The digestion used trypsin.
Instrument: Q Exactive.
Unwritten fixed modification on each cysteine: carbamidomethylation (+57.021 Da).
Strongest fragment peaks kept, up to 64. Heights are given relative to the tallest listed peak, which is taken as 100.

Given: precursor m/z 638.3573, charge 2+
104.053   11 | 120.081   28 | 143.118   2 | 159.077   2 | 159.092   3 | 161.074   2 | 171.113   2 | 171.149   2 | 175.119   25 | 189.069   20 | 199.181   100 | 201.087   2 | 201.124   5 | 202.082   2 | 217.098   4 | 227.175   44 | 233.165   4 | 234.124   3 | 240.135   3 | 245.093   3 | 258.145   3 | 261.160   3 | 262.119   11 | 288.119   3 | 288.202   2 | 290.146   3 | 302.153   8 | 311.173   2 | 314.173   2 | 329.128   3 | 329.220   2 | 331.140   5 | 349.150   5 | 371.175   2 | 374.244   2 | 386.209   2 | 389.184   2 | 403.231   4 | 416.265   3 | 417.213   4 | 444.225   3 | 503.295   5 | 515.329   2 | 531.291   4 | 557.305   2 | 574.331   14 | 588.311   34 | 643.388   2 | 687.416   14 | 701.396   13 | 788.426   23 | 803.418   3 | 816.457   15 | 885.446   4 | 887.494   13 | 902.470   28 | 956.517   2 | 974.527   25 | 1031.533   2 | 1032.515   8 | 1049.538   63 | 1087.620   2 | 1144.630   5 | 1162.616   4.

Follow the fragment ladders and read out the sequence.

The uncharged mass of the precursor at m/z 638.3573 (2+) is 1274.700 Da.

y ladder as read from the C-terminus, with water plus a proton (19.018) as the base:
y1 175.119: +156.101 = R
y2 290.146: +115.027 = D
y3 403.231: +113.085 = L/I
y4 531.291: +128.060 = Q
y5 588.311: +57.020 = G
y6 701.396: +113.085 = L/I
y7 788.426: +87.030 = S
y8 902.470: +114.044 = N
y9 1049.538: +147.068 = F
y10 1162.616: +113.078 = L/I
Taking the last y ion from MH+ leaves 113.09 = L/I

With a proton (1.007) as the starting point, the b ladder from the N-terminus reads:
b2 227.175: +226.168 = possibly L/I + L/I
b3 374.244: +147.069 = F

This spectrum was matched to IIFNSLGQLDR, which has a computed mass of 1274.698 Da. The steps do not tell L from I, so the letters chosen there are not shown by the ladders.

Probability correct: 99%
Matched peaks:
175.119: y1
290.146: y2
403.231: y3
531.291: y4
588.311: y5
701.396: y6
788.426: y7
902.470: y8
1049.538: y9
1162.616: y10
227.175: b2
374.244: b3
885.446: y8-NH3
1031.533: y9-H2O
1032.515: y9-NH3
557.305: b5-H2O
199.181: a2
143.118: int. LG-CO
171.113: int. LG
201.124: int. SL
202.082: int. NS
233.165: int. IF-CO
234.124: int. FN-CO
240.135: int. SLG-H2O
258.145: int. SLG
261.160: int. IF
262.119: int. FN
331.140: int. FNS-H2O
349.150: int. FNS
120.081: immonium F
Probable second peptide in the scan: MGLSAELANTLR, charge 2, m/z 638.34; its peaks: b2 189.069, y2 288.202, b3 302.153, b4 389.184, y4 503.295, y5 574.331, y6 687.416, y7 816.457, y8 887.494, y9 974.527, y11 1144.630